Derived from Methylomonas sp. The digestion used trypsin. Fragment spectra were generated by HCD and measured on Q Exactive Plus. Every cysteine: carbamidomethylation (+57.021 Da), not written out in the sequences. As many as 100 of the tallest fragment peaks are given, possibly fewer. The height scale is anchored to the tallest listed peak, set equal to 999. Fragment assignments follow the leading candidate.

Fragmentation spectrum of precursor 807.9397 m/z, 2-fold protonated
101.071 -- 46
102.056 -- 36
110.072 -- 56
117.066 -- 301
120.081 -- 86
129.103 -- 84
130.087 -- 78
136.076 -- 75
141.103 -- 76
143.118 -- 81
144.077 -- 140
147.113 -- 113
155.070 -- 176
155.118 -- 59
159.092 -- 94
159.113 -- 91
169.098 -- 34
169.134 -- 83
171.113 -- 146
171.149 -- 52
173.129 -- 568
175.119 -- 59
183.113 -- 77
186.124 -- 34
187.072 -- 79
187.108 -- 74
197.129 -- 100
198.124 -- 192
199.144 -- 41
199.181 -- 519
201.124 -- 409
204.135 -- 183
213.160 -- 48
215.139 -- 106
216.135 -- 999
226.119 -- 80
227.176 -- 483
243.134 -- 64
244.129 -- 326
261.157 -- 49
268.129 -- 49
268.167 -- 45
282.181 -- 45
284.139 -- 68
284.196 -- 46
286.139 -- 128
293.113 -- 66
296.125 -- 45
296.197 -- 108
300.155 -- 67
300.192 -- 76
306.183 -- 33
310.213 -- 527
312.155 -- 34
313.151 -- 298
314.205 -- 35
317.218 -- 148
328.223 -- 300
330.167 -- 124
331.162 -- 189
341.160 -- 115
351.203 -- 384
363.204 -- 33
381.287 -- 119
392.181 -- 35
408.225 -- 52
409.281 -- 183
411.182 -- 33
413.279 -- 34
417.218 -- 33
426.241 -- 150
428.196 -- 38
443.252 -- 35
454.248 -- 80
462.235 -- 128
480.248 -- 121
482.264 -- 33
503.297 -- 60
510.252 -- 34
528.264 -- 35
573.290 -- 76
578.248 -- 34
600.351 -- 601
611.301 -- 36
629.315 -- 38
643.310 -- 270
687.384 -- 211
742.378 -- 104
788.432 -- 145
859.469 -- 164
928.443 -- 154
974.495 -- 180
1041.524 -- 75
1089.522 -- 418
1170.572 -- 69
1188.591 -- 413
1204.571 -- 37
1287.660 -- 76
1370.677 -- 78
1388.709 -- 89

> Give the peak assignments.
y1-H2O	129.103
y1-NH3	130.087
y1	147.113
W immonium	159.092
a2	199.181
b2	227.176
int. TSP-H2O	268.129
int. TSP	286.139
y3-NH3	300.192
b3-H2O	310.213
y3	317.218
b3	328.223
int. PWG	341.160
b4-H2O	409.281
int. LTVV	413.279
int. SPWG	428.196
int. PWGI	454.248
y4	503.297
y5	600.351
y6	687.384
y7	788.432
y8	859.469
y9	974.495
y10	1089.522
y11-H2O	1170.572
y11	1188.591
y12	1287.660
y13	1388.709

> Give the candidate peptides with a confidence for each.
LLTVVDDATSPWGIK [90%] or LLTVVDDATSPWIGK [10%]

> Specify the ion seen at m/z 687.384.
The identity of the m/z 687.384 peak is y6: the last 6 residues (SPWGIK), charge 1+.

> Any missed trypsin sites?
None.

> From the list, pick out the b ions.
b2 and b3.